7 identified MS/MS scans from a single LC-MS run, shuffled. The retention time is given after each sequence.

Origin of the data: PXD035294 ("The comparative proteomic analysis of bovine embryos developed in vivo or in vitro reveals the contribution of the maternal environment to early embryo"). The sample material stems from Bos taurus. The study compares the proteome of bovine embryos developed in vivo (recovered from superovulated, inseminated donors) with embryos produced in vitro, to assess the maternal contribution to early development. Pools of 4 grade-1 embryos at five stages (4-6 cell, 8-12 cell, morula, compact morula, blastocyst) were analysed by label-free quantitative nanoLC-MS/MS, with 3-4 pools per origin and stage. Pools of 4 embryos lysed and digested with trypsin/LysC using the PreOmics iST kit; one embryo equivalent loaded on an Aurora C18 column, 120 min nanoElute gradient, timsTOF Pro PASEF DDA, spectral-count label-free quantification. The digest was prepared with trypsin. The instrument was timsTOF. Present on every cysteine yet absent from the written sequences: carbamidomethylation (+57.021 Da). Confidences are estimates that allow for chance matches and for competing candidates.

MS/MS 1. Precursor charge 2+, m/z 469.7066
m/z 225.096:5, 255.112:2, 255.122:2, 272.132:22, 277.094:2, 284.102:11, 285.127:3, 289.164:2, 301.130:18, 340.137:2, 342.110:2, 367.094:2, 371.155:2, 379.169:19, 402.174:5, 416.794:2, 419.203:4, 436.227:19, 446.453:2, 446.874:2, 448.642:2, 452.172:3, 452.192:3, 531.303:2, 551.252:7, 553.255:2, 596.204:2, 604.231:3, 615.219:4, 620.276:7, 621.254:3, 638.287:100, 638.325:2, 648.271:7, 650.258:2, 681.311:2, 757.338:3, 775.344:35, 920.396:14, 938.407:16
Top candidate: YHSDFNR
Confidence in the match: 99%
Runners-up: none found
Fragment annotation: 225.096 = internal HS; 272.132 = y2-NH3; 289.164 = y2; 301.130 = b2; 379.169 = y6-H2O 2+; 419.203 = y3-NH3; 436.227 = y3; 551.252 = y4; 620.276 = y5-H2O; 621.254 = y5-NH3; 638.287 = y5; 650.258 = b5; 757.338 = y6-H2O; 775.344 = y6; 938.407 = precursor
RT: 0.7 min

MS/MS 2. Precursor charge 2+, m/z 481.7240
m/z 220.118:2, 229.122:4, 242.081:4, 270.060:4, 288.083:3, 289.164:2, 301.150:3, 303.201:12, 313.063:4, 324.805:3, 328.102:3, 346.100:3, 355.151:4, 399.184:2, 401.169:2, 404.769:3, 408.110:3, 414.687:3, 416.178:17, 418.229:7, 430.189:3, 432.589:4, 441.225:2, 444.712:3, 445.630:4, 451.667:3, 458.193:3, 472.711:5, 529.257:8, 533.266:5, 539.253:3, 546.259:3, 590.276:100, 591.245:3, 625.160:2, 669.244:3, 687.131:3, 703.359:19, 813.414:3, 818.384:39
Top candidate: GSDIGDDGVK
Confidence in the match: 99%
Runners-up: none found
Fragment annotation: 288.083 = internal GDD; 303.201 = y3; 418.229 = y4; 430.189 = b5; 590.276 = y6; 703.359 = y7; 818.384 = y8
RT: 8.9 min

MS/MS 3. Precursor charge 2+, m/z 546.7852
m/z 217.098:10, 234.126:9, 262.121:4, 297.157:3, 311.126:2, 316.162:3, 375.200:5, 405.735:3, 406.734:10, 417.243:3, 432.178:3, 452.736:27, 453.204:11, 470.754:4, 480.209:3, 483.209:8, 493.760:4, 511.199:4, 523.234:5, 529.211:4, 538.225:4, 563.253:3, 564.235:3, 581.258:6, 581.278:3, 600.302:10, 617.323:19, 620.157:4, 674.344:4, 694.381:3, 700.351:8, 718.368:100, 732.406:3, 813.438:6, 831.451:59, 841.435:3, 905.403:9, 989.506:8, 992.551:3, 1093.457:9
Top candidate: NFITAEELR
Confidence in the match: 99%
Runners-up: none found
Fragment annotation: 234.126 = a2; 375.200 = b3; 417.243 = y3; 600.302 = y5-NH3; 617.323 = y5; 718.368 = y6; 813.438 = y7-H2O; 831.451 = y7
RT: 46.5 min

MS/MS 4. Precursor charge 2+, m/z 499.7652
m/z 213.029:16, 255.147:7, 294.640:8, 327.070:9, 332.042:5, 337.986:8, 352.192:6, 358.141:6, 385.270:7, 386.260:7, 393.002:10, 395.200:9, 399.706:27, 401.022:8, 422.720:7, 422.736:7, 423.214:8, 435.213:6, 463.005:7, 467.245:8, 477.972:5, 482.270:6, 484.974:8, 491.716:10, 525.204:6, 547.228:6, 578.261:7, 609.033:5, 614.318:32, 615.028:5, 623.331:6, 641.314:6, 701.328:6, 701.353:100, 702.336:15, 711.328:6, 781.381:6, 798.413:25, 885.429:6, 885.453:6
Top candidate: LSPSDNLPR
Confidence in the match: 99%
Runners-up: none found
Fragment annotation: 255.147 = y2-NH3; 399.706 = y7 2+; 482.270 = y4-NH3; 614.318 = y5; 701.353 = y6; 781.381 = y7-NH3; 798.413 = y7; 885.453 = y8
RT: 26.5 min

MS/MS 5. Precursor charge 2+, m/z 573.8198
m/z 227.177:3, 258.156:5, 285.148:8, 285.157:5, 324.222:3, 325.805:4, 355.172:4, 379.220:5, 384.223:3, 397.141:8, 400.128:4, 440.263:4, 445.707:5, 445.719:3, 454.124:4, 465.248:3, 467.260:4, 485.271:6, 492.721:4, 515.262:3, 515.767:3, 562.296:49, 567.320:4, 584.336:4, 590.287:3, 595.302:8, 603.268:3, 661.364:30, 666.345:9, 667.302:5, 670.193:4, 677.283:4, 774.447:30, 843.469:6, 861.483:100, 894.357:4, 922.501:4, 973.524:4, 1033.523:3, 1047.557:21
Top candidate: VWSLVGQVMK
Confidence in the match: 99%
Runners-up: none found
Fragment annotation: 258.156 = a2; 355.172 = b3-H2O; 384.223 = internal VGQV; 515.767 = y9-NH3 2+; 562.296 = y5; 567.320 = b5-H2O; 661.364 = y6; 774.447 = y7; 843.469 = y8-H2O; 861.483 = y8; 1047.557 = y9
RT: 68.2 min

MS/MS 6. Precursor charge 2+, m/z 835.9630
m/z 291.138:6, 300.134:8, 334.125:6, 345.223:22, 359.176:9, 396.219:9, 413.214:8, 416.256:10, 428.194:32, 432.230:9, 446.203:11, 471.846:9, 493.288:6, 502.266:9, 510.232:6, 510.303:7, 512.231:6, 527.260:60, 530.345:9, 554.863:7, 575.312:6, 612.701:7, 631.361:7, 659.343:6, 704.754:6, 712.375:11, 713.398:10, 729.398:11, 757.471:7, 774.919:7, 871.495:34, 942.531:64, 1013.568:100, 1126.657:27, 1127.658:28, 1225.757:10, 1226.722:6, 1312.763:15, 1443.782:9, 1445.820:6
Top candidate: NIMSVLAADNLLAGLR
Confidence in the match: 99%
Runners-up: none found
Fragment annotation: 345.223 = y3; 359.176 = b3; 416.256 = y4; 428.194 = b4-H2O; 446.203 = b4; 527.260 = b5-H2O; 712.375 = b7-NH3; 713.398 = y14-H2O 2+; 729.398 = b7; 871.495 = y8; 942.531 = y9; 1013.568 = y10; 1126.657 = y11; 1127.658 = y11 iso1; 1312.763 = y13; 1443.782 = y14
RT: 95.5 min

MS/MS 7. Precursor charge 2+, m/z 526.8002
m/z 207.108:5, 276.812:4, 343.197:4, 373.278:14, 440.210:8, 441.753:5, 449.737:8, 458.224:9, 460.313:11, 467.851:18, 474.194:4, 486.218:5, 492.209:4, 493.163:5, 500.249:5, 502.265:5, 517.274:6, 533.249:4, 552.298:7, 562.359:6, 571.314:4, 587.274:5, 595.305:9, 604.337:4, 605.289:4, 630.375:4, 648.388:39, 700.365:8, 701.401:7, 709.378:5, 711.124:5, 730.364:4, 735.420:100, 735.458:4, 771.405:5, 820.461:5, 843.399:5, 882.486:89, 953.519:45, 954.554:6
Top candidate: VAFSSTSLLK
Confidence in the match: 99%
Runners-up: none found
Fragment annotation: 373.278 = y3; 460.313 = y4; 630.375 = y6-H2O; 648.388 = y6; 735.420 = y7; 882.486 = y8; 953.519 = y9
RT: 49.1 min